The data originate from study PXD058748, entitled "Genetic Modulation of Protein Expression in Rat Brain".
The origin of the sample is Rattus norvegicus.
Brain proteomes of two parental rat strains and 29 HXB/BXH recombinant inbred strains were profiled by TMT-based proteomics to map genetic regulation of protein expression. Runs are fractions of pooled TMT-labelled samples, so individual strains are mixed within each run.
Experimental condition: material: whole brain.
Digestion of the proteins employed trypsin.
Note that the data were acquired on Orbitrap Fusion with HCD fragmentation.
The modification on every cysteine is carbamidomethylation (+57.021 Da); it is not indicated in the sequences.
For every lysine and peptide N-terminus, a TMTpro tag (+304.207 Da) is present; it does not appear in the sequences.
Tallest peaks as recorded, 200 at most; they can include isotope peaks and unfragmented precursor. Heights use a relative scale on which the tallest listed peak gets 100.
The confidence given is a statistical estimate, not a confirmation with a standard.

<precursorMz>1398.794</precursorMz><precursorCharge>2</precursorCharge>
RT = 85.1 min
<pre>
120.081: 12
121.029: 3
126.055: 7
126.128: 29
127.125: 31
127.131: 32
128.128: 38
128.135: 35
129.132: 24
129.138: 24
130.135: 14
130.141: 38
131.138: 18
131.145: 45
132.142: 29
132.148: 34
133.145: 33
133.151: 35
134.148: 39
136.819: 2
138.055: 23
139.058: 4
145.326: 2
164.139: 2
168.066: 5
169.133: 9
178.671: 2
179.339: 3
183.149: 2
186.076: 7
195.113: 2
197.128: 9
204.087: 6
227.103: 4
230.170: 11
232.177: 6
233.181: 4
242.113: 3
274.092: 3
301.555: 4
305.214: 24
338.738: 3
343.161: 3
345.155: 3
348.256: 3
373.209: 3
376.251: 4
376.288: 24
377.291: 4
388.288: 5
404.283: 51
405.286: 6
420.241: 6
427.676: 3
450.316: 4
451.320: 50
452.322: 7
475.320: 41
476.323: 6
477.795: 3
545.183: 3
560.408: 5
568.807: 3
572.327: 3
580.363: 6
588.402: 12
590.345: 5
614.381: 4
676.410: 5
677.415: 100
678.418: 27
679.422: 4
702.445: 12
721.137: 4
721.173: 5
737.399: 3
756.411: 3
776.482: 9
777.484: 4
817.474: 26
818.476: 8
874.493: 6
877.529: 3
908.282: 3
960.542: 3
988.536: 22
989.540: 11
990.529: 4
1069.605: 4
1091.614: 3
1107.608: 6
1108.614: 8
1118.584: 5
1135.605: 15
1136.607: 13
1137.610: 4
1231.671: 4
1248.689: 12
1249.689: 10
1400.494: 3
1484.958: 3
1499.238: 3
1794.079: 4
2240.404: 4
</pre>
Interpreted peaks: 677.415 y(3) | 404.283 b(1) | 451.320 y(1) | 131.145 reporter | 475.320 b(2) | 134.148 reporter | 130.141 reporter | 128.128 reporter | 133.151 reporter | 128.135 reporter | 132.148 reporter | 133.145 reporter | 127.131 reporter | 127.125 reporter | 132.142 reporter | 126.128 reporter | 678.418 y(3) iso1 | 817.474 b(5) | 129.138 reporter | 305.214 intact tag | 376.288 a(1) | 129.132 reporter | 988.536 b(7) | 131.138 reporter | 1135.605 b(8) | 130.135 reporter | 1136.607 b(8) iso1 | 1248.689 b(9) | 120.081 imm(F) | 588.402 b(3) | 702.445 b(4) | 989.540 b(7) iso1 | 1249.689 b(9) iso1 | 776.482 y(4) | 197.128 PV internal | 169.133 PV-CO internal | 818.476 b(5) iso1 | 452.322 y(1) iso1 | 476.323 b(2) iso1 | 874.493 b(6) | 580.363 y(2) | 1107.608 a(8) | 405.286 b(1) iso1 | 560.408 a(3) | 1118.584 b(8)-NH3 | 377.291 a(1) iso1 | 679.422 y(3) iso2 | 227.103 PE internal | 1137.610 b(8) iso2 | 777.484 y(4) iso1 | 1231.671 b(9)-NH3 | 343.161 LND internal | 877.529 y(5) | 960.542 a(7)
Likeliest peptide: VALNDGNFIPVLGFGTTVPEK
Estimated confidence: secure
Elemental formula: C117[13C]14H208N26[15N]4O36
Calculated mass: 2795.5719 Da
Share of listed intensity explained: 83%
Bonds covered: 14 of 20
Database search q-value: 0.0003
Source protein: 3-alpha-hydroxysteroid dehydrogenase (Akr1c9, P23457)
Organism: Rattus norvegicus
Order not fixed by the main ion series: P10-T16